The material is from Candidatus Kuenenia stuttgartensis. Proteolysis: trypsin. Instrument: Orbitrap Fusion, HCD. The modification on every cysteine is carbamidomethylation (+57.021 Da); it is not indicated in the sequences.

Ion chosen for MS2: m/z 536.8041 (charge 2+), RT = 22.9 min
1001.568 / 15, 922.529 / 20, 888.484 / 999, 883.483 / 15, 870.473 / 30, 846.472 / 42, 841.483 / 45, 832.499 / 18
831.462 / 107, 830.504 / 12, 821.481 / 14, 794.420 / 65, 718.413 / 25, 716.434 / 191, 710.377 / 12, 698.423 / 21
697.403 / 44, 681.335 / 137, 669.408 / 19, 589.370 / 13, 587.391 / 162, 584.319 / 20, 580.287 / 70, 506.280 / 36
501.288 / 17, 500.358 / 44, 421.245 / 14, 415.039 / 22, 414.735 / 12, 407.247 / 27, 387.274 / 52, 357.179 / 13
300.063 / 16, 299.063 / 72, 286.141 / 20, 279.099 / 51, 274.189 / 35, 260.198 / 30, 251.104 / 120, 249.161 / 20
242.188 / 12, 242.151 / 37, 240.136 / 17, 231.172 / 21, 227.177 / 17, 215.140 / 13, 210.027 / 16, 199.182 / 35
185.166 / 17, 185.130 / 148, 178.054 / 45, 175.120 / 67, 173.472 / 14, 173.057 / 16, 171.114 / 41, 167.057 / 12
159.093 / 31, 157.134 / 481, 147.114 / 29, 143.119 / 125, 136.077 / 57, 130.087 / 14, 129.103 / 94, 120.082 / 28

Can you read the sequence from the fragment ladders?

Converting the precursor at m/z 536.8041 (2+) to neutral mass gives 1071.594 Da.

y ladder, starting at 19.018 for water plus a proton, read from the C-terminus:
y1 175.120: +156.102 = R
y2 274.189: +99.069 = V
y3 387.274: +113.085 = L/I
y4 500.358: +113.084 = L/I
y5 587.391: +87.033 = S
y6 716.434: +129.043 = E
y7 831.462: +115.028 = D
y8 888.484: +57.022 = G
y9 1001.568: +113.084 = L/I
Final y -> MH+: 71.03 = A

b-ion ladder, read starting at the N-terminus, from a single proton (1.007):
b2 185.130: +184.123 = a gap, perhaps A + L/I
b3 242.151: +57.021 = G
b4 357.179: +115.028 = D

The match is the peptide ALGDESLIVR. Its calculated mass is 1071.592 Da. Note that the steps do not separate L from I.

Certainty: 99%
Ions assigned:
- int(LG-CO), 143.12
- a2+, 157.13
- int(LG), 171.11
- int(GD), 173.06
- y1+, 175.12
- b2+, 185.13
- int(LI-CO), 199.18
- int(LI), 227.18
- b3+, 242.15
- y2+, 274.19
- int(LGD), 286.14
- b4+, 357.18
- y3+, 387.27
- y4+, 500.36
- y9++, 501.29
- y5+, 587.39
- y6-H2O+, 698.42
- y6+, 716.43
- y7+, 831.46
- y8-H2O+, 870.47
- y8+, 888.48
- y9+, 1001.57